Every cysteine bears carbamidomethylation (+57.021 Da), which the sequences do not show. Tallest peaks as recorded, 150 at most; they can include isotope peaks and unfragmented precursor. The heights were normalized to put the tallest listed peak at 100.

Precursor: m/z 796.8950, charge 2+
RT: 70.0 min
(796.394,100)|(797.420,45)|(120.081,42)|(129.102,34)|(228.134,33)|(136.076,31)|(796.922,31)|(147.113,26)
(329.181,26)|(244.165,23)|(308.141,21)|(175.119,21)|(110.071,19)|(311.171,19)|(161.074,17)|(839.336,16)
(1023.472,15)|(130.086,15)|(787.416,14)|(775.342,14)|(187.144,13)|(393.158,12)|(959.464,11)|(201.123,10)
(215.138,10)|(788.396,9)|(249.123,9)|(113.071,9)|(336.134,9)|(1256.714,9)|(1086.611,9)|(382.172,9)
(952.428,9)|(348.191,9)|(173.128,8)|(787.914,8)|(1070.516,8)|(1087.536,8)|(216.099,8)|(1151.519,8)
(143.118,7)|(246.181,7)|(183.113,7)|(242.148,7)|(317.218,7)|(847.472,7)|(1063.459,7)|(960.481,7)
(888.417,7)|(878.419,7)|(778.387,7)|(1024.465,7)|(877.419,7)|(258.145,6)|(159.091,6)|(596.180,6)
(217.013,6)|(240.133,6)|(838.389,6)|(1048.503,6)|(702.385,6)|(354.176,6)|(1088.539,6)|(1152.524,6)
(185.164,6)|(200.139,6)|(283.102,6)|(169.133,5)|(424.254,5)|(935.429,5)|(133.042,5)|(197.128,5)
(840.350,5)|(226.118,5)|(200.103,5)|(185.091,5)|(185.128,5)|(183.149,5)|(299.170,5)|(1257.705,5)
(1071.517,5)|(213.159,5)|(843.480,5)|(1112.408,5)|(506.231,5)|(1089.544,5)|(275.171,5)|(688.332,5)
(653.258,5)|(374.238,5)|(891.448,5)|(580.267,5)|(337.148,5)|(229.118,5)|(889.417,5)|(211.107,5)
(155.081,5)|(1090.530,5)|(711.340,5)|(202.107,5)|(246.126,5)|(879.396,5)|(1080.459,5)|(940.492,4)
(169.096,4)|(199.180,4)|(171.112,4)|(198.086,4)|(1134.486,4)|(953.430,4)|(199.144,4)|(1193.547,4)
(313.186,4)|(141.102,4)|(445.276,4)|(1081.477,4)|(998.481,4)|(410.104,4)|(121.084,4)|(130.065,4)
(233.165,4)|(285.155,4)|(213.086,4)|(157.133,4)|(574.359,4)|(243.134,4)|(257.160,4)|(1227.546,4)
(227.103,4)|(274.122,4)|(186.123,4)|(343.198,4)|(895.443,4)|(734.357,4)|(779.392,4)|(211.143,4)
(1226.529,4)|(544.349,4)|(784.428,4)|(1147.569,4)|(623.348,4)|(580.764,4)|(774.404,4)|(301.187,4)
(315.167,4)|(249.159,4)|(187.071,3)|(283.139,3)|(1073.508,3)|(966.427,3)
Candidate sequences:
1) INTLQAIWM[+15.9949]M[+15.9949]DPK - 0.99
Mods: oxidation on M9 and oxidation on M10
Elemental formula: C70H113N17O21S2
Calculated monoisotopic mass: 1591.7738 Da
Explained intensity: 26%
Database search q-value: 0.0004
Taxon: Mus musculus
Peak identities: 129.102 y1-18, 130.086 y1-17, 147.113 y1, 159.091 W immonium, 200.139 a2, 211.107 b2-17, 228.134 b2, 244.165 y2, 301.187 a3, 311.171 b3-18, 313.186 int LQA, 329.181 b3, 343.198 int TLQ, 410.104 int M[+15.9949]M[+15.9949]D, 424.254 b4-18, 506.231 y4, 596.180 int WM[+15.9949]M[+15.9949]D, 623.348 b6-18, 653.258 y5, 775.342 y6-64, 839.336 y6, 952.428 y7, 953.430 y7 iso1, 959.464 y8-64, 1023.472 y8, 1070.516 b9-17, 1071.517 b9-17 iso1, 1134.486 y9-17, 1151.519 y9, 1152.524 y9 iso1

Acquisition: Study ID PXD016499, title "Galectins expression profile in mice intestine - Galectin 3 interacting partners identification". Sample origin: Mus musculus. Experimental condition: strain: C57BL/6; material: jejunum enterocytes. Digest: trypsin. MS/MS fragmentation: HCD.